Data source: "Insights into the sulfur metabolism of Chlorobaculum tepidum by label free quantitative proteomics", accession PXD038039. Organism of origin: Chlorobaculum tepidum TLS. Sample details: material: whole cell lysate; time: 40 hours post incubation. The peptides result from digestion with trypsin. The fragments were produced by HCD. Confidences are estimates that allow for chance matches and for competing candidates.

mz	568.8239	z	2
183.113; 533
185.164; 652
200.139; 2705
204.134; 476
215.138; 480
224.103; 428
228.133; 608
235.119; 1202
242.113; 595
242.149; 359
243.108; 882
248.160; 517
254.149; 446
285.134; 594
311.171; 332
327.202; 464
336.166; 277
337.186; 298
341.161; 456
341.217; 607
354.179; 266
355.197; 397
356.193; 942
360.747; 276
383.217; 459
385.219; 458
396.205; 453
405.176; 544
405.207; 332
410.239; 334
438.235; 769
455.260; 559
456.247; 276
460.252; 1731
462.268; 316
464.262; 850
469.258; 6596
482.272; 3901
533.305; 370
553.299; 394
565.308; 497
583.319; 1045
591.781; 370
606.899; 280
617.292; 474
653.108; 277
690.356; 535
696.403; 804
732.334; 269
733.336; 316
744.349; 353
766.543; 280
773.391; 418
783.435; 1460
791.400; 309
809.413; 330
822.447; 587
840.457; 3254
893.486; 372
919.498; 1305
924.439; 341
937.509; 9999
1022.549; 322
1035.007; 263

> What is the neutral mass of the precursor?
1135.633 Da, the result of (m/z minus 1.00728) times 2.

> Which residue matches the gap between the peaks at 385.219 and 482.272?
gap=97.053; residue=proline (P); residue mass=97.053

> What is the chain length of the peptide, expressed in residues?
11 residues.

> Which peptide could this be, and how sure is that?
AKPGSITPHTK
Assignment confidence: 99%

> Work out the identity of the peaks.
183.113 [b2-NH3] | 200.139 [b2] | 215.138 [int. IT] | 224.103 [int. PGS-H2O] | 235.119 [int. PH] | 242.113 [int. PGS] | 248.160 [y2] | 336.166 [int. TPH] | 337.186 [b4-NH3] | 355.197 [int. PGSI] | 383.217 [y7-H2O++] | 385.219 [y3] | 456.247 [int. PGSIT] | 460.252 [y9-H2O++] | 464.262 [y4-H2O] | 469.258 [y9++] | 482.272 [y4] | 533.305 [y10++] | 553.299 [int. PGSITP] | 565.308 [y5-H2O] | 583.319 [y5] | 696.403 [y6] | 783.435 [y7] | 822.447 [y8-H2O] | 840.457 [y8] | 919.498 [y9-H2O] | 937.509 [y9]

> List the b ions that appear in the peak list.
b2.